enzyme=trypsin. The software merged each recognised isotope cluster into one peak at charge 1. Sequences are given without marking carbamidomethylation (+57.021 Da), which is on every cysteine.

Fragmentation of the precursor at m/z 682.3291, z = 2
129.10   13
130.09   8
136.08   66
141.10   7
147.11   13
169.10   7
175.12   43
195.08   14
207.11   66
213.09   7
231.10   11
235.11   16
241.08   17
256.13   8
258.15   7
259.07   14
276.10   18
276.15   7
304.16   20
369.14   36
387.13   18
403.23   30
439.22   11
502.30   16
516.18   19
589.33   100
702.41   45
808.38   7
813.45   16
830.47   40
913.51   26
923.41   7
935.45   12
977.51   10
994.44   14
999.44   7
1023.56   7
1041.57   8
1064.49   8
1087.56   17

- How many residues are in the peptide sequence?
  It has 11 residues.

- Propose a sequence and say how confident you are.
  1. EEQM(+15.99)QISVVER - 99%

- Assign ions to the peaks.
  175.12 [y1], 231.10 [a2], 241.08 [b2-H2O], 276.10 [int(QM(+15.99))], 304.16 [y2], 369.14 [b3-H2O], 403.23 [y3], 502.30 [y4], 516.18 [b4-H2O], 589.33 [y5], 702.41 [y6], 830.47 [y7], 913.51 [y8-CH4SO], 977.51 [y8], 1041.57 [y9-CH4SO], 1087.56 [y9-H2O]

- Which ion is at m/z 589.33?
  The peak at m/z 589.33 is the ion y5, which here means the last 5 residues (SVVER), charge 1+.

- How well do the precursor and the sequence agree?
  Expected m/z 682.3297; deviation -0.9 ppm.

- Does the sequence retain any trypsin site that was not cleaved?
  Missed cleavages: none.

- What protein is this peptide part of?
  Flotillin-1 isoform X1 (LOC118265191, A0A9R0CYI4, Spodoptera frugiperda), residues 254 to 264; it is shared, with other genes numbering 1.